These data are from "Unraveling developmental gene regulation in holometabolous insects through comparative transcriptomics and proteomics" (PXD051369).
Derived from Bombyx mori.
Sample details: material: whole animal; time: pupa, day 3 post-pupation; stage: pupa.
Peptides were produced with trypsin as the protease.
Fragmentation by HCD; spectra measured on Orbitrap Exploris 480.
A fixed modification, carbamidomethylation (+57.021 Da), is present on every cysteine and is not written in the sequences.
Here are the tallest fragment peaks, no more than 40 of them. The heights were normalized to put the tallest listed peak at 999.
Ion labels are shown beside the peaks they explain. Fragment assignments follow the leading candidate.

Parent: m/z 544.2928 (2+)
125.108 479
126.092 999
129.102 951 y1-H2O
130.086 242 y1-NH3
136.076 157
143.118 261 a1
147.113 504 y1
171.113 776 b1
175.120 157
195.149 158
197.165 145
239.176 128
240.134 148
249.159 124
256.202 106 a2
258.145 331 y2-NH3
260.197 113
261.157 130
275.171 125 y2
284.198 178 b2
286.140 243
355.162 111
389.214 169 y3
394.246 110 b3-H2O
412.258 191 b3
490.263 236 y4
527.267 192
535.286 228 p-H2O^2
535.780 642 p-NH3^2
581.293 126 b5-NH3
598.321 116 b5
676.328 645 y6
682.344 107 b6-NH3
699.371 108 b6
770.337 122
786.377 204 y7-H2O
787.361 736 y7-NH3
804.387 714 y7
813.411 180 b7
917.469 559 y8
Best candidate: [+42.0106]-KLQGETNQK
Match probability: 0.90
Other contenders: none
PTMs: acetylation on the N-terminus
Monoisotopic mass: 1086.5669 Da
Precursor mass error: +3.8 ppm
Cleavages seen: 7 of 8
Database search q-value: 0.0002
Residues whose order the peaks leave open: G4-E5